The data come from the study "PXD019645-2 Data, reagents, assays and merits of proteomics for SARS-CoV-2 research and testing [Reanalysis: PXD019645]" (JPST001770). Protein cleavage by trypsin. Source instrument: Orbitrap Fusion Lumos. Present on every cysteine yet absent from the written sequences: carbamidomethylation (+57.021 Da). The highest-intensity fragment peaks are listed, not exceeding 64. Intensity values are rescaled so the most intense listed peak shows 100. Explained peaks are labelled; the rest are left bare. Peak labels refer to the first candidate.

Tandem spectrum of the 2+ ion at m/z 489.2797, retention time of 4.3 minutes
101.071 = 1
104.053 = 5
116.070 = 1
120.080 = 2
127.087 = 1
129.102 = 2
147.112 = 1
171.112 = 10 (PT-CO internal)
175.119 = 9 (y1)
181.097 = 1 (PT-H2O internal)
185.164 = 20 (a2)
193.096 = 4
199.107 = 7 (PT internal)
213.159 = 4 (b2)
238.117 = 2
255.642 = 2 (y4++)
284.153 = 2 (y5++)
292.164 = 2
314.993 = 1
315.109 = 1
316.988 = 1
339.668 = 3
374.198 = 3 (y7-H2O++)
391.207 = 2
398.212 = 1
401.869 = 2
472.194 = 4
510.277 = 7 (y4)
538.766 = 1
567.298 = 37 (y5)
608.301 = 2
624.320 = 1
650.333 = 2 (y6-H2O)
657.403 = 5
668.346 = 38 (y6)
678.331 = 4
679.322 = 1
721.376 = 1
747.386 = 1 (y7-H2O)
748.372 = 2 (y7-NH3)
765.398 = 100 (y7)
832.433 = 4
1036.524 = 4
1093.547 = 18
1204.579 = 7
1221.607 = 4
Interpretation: LVPTGPTHR, probability 0.99
Modified residues: none
Formula: C43H72N14O12
Theoretical neutral mass: 976.5454 Da
Precursor error: -0.6 ppm
Explained intensity: 73%
Backbone bonds with an ion: 5 of 8
Order not shown by the fragments: L1-V2, P6-H8